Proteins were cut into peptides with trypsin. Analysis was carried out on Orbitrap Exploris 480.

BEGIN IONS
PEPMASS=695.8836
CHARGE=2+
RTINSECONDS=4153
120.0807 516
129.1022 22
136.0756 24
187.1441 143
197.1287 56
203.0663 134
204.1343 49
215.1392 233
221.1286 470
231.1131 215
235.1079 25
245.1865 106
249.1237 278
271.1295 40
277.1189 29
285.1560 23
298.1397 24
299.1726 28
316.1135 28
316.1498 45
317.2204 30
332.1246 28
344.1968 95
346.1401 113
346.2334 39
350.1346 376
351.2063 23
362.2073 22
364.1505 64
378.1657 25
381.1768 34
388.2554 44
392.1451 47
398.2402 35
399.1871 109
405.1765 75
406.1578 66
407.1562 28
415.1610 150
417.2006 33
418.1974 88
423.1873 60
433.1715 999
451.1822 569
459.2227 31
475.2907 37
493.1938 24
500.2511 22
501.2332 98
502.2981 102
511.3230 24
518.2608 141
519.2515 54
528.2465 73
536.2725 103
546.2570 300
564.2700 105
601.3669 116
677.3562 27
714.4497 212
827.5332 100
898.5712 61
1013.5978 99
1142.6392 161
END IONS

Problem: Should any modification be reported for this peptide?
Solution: No reportable modification.

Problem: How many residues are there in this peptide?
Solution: A total of 13 residues.

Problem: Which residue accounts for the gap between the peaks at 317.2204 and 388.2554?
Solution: The residue mass of alanine (A) is 71.0371, which matches the gap of 71.0350.

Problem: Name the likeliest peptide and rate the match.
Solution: TFEDAILVNALGK
Conf.: confident, 99%
Other candidates: n/a

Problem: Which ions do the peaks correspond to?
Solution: 204.13 (y2); 317.22 (y3); 388.26 (y4); 502.30 (y5); 601.37 (y6); 714.45 (y7); 827.53 (y8); 898.57 (y9); 1013.60 (y10); 1142.64 (y11); 249.12 (b2); 378.17 (b3); 493.19 (b4); 129.10 (y1-H2O); 231.11 (b2-H2O); 221.13 (a2); 285.16 (internal-VNA); 299.17 (internal-NAL); 316.11 (internal-EDA); 392.15 (internal-FED); 398.24 (internal-LVNA); 120.08 (immonium F)

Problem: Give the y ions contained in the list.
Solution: y2, y3, y4, y5, y6, y7, y8, y9, y10 and y11.

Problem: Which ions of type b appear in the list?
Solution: b2, b3 and b4.

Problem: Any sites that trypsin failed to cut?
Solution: No.